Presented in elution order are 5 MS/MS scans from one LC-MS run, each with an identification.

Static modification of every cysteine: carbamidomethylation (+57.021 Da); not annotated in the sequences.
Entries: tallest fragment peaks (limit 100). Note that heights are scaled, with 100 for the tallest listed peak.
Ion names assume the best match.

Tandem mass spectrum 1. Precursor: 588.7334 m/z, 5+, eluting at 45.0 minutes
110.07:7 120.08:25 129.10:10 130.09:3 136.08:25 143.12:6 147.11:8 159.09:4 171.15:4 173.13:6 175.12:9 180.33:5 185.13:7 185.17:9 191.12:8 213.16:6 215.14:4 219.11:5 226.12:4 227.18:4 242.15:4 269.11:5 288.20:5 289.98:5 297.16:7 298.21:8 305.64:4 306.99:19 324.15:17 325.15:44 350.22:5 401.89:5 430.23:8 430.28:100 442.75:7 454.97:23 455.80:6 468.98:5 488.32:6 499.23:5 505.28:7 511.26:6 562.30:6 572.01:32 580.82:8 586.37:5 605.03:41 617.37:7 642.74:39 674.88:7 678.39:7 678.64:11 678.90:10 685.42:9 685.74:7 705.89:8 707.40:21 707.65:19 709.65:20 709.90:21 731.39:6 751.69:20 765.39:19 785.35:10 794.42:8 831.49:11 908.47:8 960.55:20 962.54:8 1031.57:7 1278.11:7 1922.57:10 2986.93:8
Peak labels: 175.12 is y1 | 288.20 is y2 | 430.28 is y7(2+) | 572.01 is y15(3+) | 605.03 is y16(3+) | 642.74 is y17(3+) | 685.42 is y18(3+) | 785.35 is b7 | 499.23 is b9-17(2+)
Suggested sequence: NDNDRVATQLVVSIRVQGDKRLSSLR
ID confidence: 0.90
Chemical formula: C122H215N43O41
Mass error: +8.3 ppm
Backbone bonds with an ion: 8 of 25
Source protein: DNA polymerase eta (POLH, Q9Y253)
Residues: 357-382
Taxon: Homo sapiens

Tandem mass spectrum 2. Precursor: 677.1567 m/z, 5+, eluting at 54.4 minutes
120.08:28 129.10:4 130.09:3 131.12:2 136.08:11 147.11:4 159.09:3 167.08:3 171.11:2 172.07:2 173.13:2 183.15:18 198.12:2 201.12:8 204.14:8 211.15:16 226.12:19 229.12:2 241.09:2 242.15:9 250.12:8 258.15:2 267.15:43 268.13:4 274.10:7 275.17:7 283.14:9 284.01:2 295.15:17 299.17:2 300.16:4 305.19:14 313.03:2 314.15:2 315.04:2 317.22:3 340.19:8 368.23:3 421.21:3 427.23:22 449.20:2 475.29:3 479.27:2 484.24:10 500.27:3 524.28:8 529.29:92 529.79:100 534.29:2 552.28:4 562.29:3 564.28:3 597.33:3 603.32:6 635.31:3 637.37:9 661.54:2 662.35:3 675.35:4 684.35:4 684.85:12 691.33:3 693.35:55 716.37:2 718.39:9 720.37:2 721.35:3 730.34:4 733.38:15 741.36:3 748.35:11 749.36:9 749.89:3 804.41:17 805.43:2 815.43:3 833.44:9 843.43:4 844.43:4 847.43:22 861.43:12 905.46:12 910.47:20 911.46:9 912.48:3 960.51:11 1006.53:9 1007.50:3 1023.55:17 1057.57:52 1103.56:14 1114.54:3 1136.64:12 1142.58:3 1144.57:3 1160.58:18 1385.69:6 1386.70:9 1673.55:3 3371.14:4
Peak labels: 147.11 is y1 | 275.17 is y2 | 475.29 is y4 | 733.38 is y6 | 804.41 is y7 | 905.46 is y8 | 1103.56 is y10 | 552.28 is y10(2+) | 1160.58 is y11 | 1385.69 is y13 | 693.35 is y13(2+) | 749.89 is y14(2+) | 242.15 is b2 | 299.17 is b3 | 427.23 is b4 | 524.28 is b5 | 637.37 is b6 | 910.47 is b9 | 1023.55 is b10 | 1136.64 is b11 | 129.10 is y1-18 | 130.09 is y1-17 | 258.15 is y2-17 | 1142.58 is y11-18 | 684.35 is y13-18(2+) | 684.85 is y13-17(2+) | 1006.53 is b10-17 | 274.10 is int(SAD) | 283.14 is int(GQP) | 300.16 is int(ADL) | 314.15 is int(QGQ) | 449.20 is int(PSTY) | 484.24 is int(PISAD) | 562.29 is int(PSTYI) | 597.33 is int(PISADL) | 691.33 is int(PSTYIE) | 136.08 is Y immonium | 1386.70 is y13 iso1
Suggested sequence: LQGQPISADLLPSTYIEGLPQGPTTAEETVQK
ID confidence: 0.99
Chemical formula: C149H241N37O52
Mass error: +3.5 ppm
Backbone bonds with an ion: 18 of 31
Source protein: DNA polymerase eta (POLH, Q9Y253)
Residues: 132-163
Taxon: Homo sapiens

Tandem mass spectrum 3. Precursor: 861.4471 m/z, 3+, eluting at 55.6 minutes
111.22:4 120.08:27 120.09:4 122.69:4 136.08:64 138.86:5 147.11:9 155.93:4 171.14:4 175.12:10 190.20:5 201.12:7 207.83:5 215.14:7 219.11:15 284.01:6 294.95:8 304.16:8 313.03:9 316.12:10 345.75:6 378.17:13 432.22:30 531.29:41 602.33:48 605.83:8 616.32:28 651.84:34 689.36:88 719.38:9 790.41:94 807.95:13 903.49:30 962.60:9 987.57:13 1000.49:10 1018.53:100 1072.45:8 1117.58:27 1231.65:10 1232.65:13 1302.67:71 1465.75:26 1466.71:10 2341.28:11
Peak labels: 175.12 is y1 | 304.16 is y2 | 432.22 is y3 | 531.29 is y4 | 602.33 is y5 | 689.36 is y6 | 790.41 is y7 | 903.49 is y8 | 1018.53 is y9 | 1117.58 is y10 | 219.11 is b2 | 987.57 is b9 | 1231.65 is b11 | 616.32 is b11(2+) | 1302.67 is b12 | 651.84 is b12(2+) | 1465.75 is b13 | 1000.49 is y9-18 | 201.12 is int(SI) | 215.14 is int(LT) | 316.12 is int(DEA) | 378.17 is int(YVD) | 120.08 is F immonium | 136.08 is Y immonium | 1232.65 is b11 iso1
Suggested sequence: FAVIERASIDEAYVDLTSAVQER
ID confidence: 0.99
Chemical formula: C113H180N30O39
Mass error: +6.6 ppm
Backbone bonds with an ion: 14 of 22
Source protein: DNA polymerase eta (POLH, Q9Y253)
Residues: 106-128
Taxon: Homo sapiens

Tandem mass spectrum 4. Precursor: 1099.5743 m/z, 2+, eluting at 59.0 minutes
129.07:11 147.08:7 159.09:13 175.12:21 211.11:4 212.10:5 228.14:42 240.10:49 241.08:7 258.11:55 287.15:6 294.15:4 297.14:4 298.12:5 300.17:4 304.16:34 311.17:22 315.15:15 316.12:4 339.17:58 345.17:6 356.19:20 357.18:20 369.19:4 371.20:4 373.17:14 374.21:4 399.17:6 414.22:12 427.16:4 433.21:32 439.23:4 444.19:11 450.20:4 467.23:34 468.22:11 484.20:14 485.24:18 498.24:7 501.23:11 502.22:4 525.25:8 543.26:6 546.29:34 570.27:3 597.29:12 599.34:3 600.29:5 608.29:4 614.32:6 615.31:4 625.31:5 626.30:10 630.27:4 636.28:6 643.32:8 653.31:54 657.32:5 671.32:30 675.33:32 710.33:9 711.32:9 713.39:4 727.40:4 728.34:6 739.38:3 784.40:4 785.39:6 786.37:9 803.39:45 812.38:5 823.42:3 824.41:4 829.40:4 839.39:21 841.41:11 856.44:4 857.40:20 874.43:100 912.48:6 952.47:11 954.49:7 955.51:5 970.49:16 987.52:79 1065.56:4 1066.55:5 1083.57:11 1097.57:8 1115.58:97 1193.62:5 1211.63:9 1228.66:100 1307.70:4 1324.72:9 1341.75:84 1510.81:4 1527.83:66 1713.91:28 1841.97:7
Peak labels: 175.12 is y1 | 304.16 is y2 | 433.21 is y3 | 546.29 is y4 | 675.33 is y5 | 803.39 is y6 | 874.43 is y7 | 987.52 is y8 | 1115.58 is y9 | 1228.66 is y10 | 1341.75 is y11 | 1527.83 is y12 | 1713.91 is y13 | 1841.97 is y14 | 258.11 is b2 | 357.18 is b3 | 485.24 is b4 | 671.32 is b5 | 857.40 is b6 | 970.49 is b7 | 1083.57 is b8 | 1211.63 is b9 | 1324.72 is b10 | 657.32 is y5-18 | 785.39 is y6-18 | 786.37 is y6-17 | 1097.57 is y9-18 | 1510.81 is y12-17 | 912.48 is y14-18(2+) | 240.10 is b2-18 | 241.08 is b2-17 | 339.17 is b3-18 | 467.23 is b4-18 | 653.31 is b5-18 | 839.39 is b6-18 | 952.47 is b7-18 | 1065.56 is b8-18 | 1066.55 is b8-17 | 1193.62 is b9-18 | 643.32 is a5 | 829.40 is a6 | 228.14 is int(QV) | 287.15 is int(QW-28) | 300.17 is int(WL) | 315.15 is int(QW) | 345.17 is int(WW-28) | 356.19 is int(QVQ) | 371.20 is int(QEL) | 373.17 is int(WW) | 414.22 is int(VQW) | 501.23 is int(QWW) | 599.34 is int(WWLL) | 600.29 is int(VQWW) | 614.32 is int(QWWL) | 159.09 is W immonium
Suggested sequence: EQVQWWLLQLAQELEER
ID confidence: 0.99
Chemical formula: C100H152N26O30
Mass error: +7.9 ppm
Backbone bonds with an ion: 15 of 16
Source protein: DNA polymerase eta (POLH, Q9Y253)
Residues: 335-351
Taxon: Homo sapiens

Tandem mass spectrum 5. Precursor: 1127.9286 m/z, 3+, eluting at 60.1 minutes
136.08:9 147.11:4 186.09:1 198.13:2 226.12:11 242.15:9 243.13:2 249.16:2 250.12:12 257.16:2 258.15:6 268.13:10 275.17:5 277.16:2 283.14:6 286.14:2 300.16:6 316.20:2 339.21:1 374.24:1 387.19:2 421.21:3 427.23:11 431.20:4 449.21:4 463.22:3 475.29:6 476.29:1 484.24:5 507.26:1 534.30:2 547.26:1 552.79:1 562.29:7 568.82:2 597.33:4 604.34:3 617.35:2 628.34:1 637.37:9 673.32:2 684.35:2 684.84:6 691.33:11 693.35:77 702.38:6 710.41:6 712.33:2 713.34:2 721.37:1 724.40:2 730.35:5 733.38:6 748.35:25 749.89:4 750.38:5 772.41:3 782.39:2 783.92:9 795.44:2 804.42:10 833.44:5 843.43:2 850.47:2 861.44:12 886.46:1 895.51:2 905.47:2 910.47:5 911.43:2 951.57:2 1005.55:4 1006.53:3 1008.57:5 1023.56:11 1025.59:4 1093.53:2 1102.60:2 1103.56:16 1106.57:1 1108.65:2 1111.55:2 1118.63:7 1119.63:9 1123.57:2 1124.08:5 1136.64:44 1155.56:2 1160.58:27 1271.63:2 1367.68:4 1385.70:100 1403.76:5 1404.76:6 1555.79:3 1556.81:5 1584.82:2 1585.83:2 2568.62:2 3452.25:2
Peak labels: 147.11 is y1 | 275.17 is y2 | 374.24 is y3 | 475.29 is y4 | 604.34 is y5 | 733.38 is y6 | 804.42 is y7 | 905.47 is y8 | 1103.56 is y10 | 1160.58 is y11 | 1385.70 is y13 | 693.35 is y13(2+) | 749.89 is y14(2+) | 1555.79 is y15 | 1123.57 is y21(2+) | 242.15 is b2 | 427.23 is b4 | 637.37 is b6 | 724.40 is b7 | 795.44 is b8 | 910.47 is b9 | 1023.56 is b10 | 1136.64 is b11 | 1584.82 is b15 | 257.16 is y2-18 | 258.15 is y2-17 | 1271.63 is y12-17 | 1367.68 is y13-18 | 684.35 is y13-18(2+) | 684.84 is y13-17(2+) | 507.26 is b5-17 | 1005.55 is b10-18 | 1006.53 is b10-17 | 1118.63 is b11-18 | 1403.76 is b14-18 | 1404.76 is b14-17 | 186.09 is int(QG) | 198.13 is int(QP-28) | 226.12 is int(QP) | 243.13 is int(IE) | 249.16 is int(YI-28) | 268.13 is int(PST-18) | 277.16 is int(YI) | 283.14 is int(GQP) | 286.14 is int(PST) | 300.16 is int(ADL) | 339.21 is int(QPI) | 387.19 is int(ISAD) | 449.21 is int(PSTY) | 463.22 is int(YIEG) | 484.24 is int(PISAD) | 562.29 is int(PSTYI) | 597.33 is int(PISADL) | 691.33 is int(PSTYIE) | 136.08 is Y immonium | 1119.63 is b11-18 iso1 | 1124.08 is y21(2+) iso1 | 1556.81 is y15 iso1
Suggested sequence: LQGQPISADLLPSTYIEGLPQGPTTAEETVQK
ID confidence: 0.99
Chemical formula: C149H241N37O52
Mass error: +8.5 ppm
Backbone bonds with an ion: 22 of 31
Source protein: DNA polymerase eta (POLH, Q9Y253)
Residues: 132-163
Taxon: Homo sapiens

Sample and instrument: The biological material was derived from Homo sapiens. Enzymatic digestion was performed using trypsin. MS/MS fragmentation: HCD.